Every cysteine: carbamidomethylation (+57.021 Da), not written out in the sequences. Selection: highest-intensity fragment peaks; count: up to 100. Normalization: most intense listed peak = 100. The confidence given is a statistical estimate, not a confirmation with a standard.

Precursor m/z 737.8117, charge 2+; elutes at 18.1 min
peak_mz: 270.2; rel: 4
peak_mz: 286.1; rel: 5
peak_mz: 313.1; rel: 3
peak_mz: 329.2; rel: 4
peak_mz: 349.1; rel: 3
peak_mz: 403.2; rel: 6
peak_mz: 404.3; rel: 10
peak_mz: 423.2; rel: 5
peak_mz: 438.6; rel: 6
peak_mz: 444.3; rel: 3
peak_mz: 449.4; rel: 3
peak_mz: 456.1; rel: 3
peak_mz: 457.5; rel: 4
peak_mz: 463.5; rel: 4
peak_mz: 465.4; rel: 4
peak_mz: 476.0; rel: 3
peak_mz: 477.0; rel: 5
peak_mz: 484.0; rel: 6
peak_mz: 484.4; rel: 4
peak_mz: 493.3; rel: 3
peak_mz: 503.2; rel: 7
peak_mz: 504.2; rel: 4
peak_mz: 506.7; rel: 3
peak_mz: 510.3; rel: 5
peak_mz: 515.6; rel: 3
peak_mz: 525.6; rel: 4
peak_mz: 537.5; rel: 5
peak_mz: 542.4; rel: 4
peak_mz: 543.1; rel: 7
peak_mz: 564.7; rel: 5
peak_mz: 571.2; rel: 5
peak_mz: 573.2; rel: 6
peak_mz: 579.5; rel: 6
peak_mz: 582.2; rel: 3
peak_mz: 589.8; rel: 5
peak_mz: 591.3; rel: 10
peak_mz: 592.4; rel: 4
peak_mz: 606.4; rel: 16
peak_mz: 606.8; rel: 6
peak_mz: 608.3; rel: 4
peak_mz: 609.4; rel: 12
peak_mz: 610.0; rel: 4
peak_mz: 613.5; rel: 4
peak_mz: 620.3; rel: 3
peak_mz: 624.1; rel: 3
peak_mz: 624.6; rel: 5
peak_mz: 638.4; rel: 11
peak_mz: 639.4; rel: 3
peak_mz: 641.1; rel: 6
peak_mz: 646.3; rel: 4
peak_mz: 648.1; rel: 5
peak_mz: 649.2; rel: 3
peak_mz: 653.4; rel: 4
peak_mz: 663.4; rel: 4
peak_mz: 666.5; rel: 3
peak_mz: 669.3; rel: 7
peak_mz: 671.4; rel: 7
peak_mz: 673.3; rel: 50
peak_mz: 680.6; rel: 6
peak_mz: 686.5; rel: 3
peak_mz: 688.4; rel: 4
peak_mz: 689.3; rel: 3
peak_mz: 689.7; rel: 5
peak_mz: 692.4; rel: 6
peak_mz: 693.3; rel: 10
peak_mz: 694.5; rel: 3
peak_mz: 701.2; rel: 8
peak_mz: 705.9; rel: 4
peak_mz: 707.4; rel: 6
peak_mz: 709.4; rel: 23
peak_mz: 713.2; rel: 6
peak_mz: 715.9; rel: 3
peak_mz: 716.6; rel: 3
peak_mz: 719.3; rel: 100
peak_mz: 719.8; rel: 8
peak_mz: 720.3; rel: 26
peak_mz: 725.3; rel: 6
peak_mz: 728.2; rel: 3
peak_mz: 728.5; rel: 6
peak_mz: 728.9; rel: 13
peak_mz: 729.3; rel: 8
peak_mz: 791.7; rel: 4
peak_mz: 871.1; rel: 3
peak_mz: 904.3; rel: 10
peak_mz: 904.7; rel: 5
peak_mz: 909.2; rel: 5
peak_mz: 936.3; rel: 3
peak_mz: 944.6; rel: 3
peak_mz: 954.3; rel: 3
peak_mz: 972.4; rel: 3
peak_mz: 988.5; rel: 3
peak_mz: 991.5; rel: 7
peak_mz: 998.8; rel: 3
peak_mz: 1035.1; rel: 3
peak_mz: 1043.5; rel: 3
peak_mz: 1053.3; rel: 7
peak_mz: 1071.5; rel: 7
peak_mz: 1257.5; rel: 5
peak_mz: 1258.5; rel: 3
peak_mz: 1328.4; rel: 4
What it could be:
1) [Formyl]-TCGHSGDQTVGEAK - good
PTMs: formylation on the N-terminus | Calculated mass: 1473.6154 Da | Backbone bonds with an ion: 7 of 13 | From protein: Uncharacterized protein (AB1Y20_016539, A0AB34ICS9) | Species: Prymnesium parvum | Precursor neutral mass: 1473.609 Da | Residues whose order the peaks leave open: C2-H4, G6-Q8, G11-E12, A13-K14
Ions assigned: 673.3: y13^2, 728.9: precursor-18^2, 404.3: y4, 904.3: y9, 503.2: y5, 1071.5: b10, 1053.3: b10-18, 543.1: a5, 991.5: y10, 484.0: b4, 1257.5: b12, 571.2: b5, 954.3: b9-18, 972.4: b9, 456.1: a4, 871.1: b8, 1258.5: b12 M+1

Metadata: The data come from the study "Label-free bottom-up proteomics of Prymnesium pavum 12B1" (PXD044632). This sample is of Prymnesium parvum origin. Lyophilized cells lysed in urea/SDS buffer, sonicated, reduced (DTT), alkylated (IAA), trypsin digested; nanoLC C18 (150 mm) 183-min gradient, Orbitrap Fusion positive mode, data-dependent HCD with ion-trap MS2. Recorded for this sample: strain: 12B1; material: lyophilized cell pellet; extract: tryptic peptides (urea/SDS lysate). Digestion protease: trypsin. Fragment spectra were generated by CID and measured on Orbitrap Fusion. Low-resolution MS/MS; allow 0.5 m/z on fragment masses.